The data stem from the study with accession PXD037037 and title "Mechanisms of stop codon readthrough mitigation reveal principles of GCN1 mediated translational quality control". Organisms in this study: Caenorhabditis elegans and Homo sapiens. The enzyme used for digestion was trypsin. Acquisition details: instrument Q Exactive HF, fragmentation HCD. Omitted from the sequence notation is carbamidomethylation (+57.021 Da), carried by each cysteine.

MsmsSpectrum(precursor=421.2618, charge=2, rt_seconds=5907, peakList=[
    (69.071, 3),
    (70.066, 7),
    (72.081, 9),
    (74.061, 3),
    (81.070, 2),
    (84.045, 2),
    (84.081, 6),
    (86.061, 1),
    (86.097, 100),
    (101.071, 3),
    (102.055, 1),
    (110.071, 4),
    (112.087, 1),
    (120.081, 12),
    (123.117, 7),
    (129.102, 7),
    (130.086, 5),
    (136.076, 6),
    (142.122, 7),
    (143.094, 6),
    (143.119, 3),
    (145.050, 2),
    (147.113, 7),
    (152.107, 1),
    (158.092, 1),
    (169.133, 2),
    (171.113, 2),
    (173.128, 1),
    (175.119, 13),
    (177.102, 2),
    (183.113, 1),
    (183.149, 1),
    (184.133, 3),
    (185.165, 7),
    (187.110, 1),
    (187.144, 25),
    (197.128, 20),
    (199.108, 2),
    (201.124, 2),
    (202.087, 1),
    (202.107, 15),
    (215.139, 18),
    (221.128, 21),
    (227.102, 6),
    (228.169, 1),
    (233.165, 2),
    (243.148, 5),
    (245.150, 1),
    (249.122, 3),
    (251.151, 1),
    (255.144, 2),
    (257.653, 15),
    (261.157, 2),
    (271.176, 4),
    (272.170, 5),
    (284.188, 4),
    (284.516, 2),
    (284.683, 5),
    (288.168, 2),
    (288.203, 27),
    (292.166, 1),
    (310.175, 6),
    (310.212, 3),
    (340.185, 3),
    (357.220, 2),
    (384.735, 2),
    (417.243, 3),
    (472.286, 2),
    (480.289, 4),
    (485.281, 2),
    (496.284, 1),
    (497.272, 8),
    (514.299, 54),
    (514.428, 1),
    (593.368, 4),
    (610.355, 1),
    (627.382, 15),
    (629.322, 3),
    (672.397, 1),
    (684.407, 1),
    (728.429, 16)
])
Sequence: ITIPEIR (0.99)
Modified residues: none
Theoretical neutral mass: 840.5069 Da
Bonds covered: 6 of 6
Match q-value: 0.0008
Species: Caenorhabditis elegans
Observed mass: 840.509 Da
Residues the ladder does not order: none
Matched peaks:
ion	m/z
y1+	175.119
y2+	288.203
y3+	417.243
y4+	514.299
y4++	257.653
y5+	627.382
y6+	728.429
b2+	215.139
y1-NH3+	158.092
y2-NH3+	271.176
y4-H2O+	496.284
y4-NH3+	497.272
y5-NH3+	610.355
b2-H2O+	197.128
b3-H2O+	310.212
a2+	187.144
internal PE-CO	199.108
internal PE	227.102
internal IPE	340.185
immonium P	70.066
immonium T	74.061
immonium E-H2O	84.045
immonium L/I	86.097
immonium E	102.055
immonium R-NH3	112.087